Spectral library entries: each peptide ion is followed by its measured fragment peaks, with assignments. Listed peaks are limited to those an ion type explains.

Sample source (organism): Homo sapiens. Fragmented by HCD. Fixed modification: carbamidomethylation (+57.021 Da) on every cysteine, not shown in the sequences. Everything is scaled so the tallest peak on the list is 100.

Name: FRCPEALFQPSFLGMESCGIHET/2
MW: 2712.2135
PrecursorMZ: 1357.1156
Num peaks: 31
231.097 9 y2-H2O
239.113 9 int(HE-CO)
249.098 10 int(HE-H2O)
267.108 53 int(HE)
287.150 14 b2-NH3
304.176 13 b2
368.154 14 y3-H2O
386.166 100 y3
464.206 16 b3
556.270 16 y5
690.298 22 b5
761.336 13 b6
803.334 18 y7
846.431 12 a7
874.420 23 b7
932.371 9 y8
993.492 17 a8
1021.489 28 b8
1120.437 17 y10
1121.552 40 a9
1149.546 91 b9
1233.053 17 b21²⁺
1288.576 9 b22-H2O²⁺
1297.578 18 b22²⁺
1348.104 16 precursor-H2O²⁺
1564.670 46 y14
1593.781 28 b13
1675.702 10 y15-NH3
1753.850 13 a15
1781.846 9 b15
1910.894 22 b16
Estimated probability: 0.99

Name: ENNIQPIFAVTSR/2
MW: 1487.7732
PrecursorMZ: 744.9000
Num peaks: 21
175.119 15 y1
183.150 5 int(PI-CO)
211.145 5 int(PI)
226.082 16 b2-H2O
242.150 5 int(IQ)
244.093 23 b2
340.126 26 b3-H2O
341.110 7 b3-NH3
358.136 24 b3
358.213 5 int(PIF)
363.199 5 y3
429.250 11 int(PIFA)
528.319 4 int(PIFAV)
533.304 7 y5
680.373 10 y6
793.455 4 y7
890.511 100 y8
1000.557 5 y9-H2O
1001.541 13 y9-NH3
1018.568 34 y9
1131.654 8 y10
Estimated probability: 0.99